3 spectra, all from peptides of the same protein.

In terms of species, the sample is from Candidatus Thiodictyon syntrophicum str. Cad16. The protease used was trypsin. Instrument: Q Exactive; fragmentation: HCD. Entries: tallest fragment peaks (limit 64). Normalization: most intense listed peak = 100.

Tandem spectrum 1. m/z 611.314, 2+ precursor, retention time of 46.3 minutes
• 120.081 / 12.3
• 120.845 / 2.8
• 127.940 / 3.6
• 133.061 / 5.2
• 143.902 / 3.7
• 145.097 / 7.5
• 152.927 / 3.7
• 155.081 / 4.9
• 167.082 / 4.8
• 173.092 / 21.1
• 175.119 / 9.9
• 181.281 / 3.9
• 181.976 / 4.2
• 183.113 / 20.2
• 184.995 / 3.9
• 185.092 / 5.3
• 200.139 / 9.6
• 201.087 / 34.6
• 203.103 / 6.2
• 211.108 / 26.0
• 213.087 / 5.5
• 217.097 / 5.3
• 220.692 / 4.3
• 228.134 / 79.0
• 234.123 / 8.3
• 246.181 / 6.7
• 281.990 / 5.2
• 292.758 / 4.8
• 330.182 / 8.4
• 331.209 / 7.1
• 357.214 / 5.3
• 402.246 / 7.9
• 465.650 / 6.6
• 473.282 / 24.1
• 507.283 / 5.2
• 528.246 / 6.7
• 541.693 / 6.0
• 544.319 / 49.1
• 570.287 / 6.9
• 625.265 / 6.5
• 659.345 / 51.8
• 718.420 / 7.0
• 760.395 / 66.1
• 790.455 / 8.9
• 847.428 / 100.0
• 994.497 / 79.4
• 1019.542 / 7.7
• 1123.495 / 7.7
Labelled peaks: 175.119 y1 +R | 331.209 y3 +GV | 402.246 y4 +A | 473.282 y5 +A | 544.319 y6 +A | 659.345 y7 +D | 330.182 y7^2 | 760.395 y8 +T | 847.428 y9 +S | 994.497 y10 +F | 228.134 b2 +LN | 211.108 b2-17 | 200.139 a2 | 120.081 Imm-F
Candidate: LNFSTDAAAGVR
Estimated confidence: near certain, 99%

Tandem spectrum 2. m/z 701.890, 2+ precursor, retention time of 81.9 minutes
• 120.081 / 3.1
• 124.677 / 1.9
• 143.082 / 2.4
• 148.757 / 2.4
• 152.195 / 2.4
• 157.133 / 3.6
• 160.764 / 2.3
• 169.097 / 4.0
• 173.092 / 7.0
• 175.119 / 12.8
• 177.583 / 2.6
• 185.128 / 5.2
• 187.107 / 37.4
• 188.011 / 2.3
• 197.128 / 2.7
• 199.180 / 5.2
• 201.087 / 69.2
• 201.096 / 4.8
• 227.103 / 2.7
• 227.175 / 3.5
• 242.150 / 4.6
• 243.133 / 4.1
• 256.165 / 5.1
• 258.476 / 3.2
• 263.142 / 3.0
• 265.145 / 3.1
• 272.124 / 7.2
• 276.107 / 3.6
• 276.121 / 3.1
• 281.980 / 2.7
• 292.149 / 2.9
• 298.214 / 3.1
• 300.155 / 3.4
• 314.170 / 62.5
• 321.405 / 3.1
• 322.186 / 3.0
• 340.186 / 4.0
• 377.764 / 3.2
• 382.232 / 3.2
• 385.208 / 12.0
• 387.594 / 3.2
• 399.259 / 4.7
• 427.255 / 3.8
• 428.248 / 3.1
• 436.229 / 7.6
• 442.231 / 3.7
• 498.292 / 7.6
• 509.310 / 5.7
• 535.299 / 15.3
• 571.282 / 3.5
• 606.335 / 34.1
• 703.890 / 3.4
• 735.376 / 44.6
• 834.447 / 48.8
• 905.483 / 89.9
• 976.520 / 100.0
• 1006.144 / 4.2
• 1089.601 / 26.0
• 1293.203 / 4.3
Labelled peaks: 175.119 y1 +R | 322.186 y2 +F | 436.229 y3 +N | 535.299 y4 +V | 606.335 y5 +A | 735.376 y6 +E | 834.447 y7 +V | 905.483 y8 +A | 976.520 y9 +A | 1089.601 y10 +L | 201.087 b2 +AE | 314.170 b3 +L | 427.255 b4 +L | 498.292 b5 +A | 173.092 a2 | 399.259 a4 | 143.082 int. AA | 157.133 int. LA-28 | 185.128 int. LA | 199.180 int. LL-28 | 227.175 int. LL | 242.150 int. AAV | 243.133 int. EL | 256.165 int. LAA | 298.214 int. LLA | 300.155 int. AVE | 120.081 Imm-F
Candidate: AELLAAVEAVNFR
Estimated confidence: near certain, 99%

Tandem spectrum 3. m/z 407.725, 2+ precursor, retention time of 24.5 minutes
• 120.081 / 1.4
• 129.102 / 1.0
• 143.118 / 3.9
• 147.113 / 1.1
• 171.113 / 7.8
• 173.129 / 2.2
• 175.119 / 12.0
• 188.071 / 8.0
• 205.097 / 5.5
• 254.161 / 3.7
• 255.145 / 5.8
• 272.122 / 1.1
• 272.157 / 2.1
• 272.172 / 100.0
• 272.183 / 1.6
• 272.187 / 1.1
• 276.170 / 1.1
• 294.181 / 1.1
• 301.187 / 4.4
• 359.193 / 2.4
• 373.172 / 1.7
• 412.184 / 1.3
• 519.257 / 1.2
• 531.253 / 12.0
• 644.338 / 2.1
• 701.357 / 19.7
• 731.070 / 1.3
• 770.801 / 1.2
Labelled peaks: 175.119 y1 +R | 272.172 y2 +P | 531.253 y5 +GSD | 644.338 y6 +I | 701.357 y7 +G | 171.113 b2 +IG | 254.161 y2-18 | 255.145 y2-17 | 143.118 a2 | 373.172 int. IGSD
Candidate: IGIGSDPR
Estimated confidence: near certain, 99%

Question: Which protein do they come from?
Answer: UDP-glucose 6-dehydrogenase (THSYN_05605, A0A2K8U4L3).

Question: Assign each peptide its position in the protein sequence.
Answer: LNFSTDAAAGVR (64-75), IGIGSDPR (243-250), AELLAAVEAVNFR (285-297).

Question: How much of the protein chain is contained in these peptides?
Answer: Sequence coverage is 7% (33 of 445 residues).